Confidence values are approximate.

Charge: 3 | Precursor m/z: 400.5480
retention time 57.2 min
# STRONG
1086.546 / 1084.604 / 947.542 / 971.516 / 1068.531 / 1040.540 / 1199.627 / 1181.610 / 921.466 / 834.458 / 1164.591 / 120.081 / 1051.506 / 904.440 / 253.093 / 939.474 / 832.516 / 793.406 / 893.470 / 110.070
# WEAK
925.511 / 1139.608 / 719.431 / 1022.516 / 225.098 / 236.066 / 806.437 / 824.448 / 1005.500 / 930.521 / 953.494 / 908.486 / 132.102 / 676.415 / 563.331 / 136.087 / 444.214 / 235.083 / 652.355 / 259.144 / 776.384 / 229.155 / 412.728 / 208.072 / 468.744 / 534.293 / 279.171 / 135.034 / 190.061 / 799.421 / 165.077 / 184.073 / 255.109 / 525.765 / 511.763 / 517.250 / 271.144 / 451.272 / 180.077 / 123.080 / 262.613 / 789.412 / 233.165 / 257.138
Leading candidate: DHDRIRQFI
Conf.: 99%
Molecular formula: C52H82N18O15
Theoretical neutral mass: 1198.6207 Da
Precursor mass error: +1.2 ppm
Explained intensity: 58%
Bond coverage: 8 of 8
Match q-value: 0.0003
Protein: Trafficking protein particle complex subunit 8 (TRAPPC8, Q9Y2L5)
Position in protein: 344-352
Order not shown by the fragments: none
Fragment matches: [(132.102, "y1"), (279.171, "y2"), (563.331, "y4"), (676.415, "y5"), (832.516, "y6"), (947.542, "y7"), (1084.604, "y8"), (253.093, "b2"), (262.613, "b4(2+)"), (793.406, "b6"), (921.466, "b7"), (1068.531, "b8"), (930.521, "y7-17"), (534.293, "y8-17(2+)"), (235.083, "b2-18"), (776.384, "b6-17"), (904.440, "b7-17"), (1051.506, "b8-17"), (525.765, "b8-18(2+)"), (225.098, "a2"), (893.470, "a7"), (1040.540, "a8"), (1199.627, "p"), (110.070, "immonium H"), (120.081, "immonium F")]

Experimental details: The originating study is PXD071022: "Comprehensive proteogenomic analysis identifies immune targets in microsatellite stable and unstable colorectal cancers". The biological source of the sample is Homo sapiens. Note that the peptides were measured with no protease digestion. Acquisition was done on Orbitrap Ascend.